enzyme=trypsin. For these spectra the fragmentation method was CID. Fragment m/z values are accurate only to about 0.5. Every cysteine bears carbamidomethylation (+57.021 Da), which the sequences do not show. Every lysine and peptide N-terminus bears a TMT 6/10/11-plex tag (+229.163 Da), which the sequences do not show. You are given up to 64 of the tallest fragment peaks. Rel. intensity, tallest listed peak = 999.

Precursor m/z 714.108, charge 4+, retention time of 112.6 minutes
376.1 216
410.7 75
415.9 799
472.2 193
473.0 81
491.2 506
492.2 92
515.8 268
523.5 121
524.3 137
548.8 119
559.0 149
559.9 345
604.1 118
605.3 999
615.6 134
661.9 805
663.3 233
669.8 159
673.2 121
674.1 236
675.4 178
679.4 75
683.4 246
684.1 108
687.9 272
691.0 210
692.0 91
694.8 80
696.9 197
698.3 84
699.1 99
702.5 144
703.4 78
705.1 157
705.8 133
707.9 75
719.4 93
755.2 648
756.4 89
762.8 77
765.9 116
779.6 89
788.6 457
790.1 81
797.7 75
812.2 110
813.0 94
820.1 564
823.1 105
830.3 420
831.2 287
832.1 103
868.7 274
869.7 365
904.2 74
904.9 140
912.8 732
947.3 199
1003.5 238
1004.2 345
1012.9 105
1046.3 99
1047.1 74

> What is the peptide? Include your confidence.
GMSADPEEYDLADLSSLPEIDK, 99%

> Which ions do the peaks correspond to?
[(376.1, "y(1)"), (415.9, "y(5)^2"), (491.2, "y(2)"), (492.2, "y(2) iso1"), (515.8, "y(7)^2"), (604.1, "y(3)"), (673.2, "b(5)-H2O or y(10)^2"), (691.0, "b(5)"), (692.0, "b(5) iso1"), (719.4, "b(11)^2"), (755.2, "b(12)^2"), (812.2, "b(13)^2 or y(5)-H2O"), (823.1, "y(13)^2"), (830.3, "y(5)"), (831.2, "y(5) iso1"), (868.7, "b(14)^2"), (912.8, "b(15)^2"), (1046.3, "b(8)"), (1047.1, "b(8) iso1")]

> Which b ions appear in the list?
b5, b8, b11, b12, b14 and b15.

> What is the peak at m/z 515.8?
The ion observed at m/z 515.8 is y(7)^2. It represents the last 7 residues (SLPEIDK), charge 2+.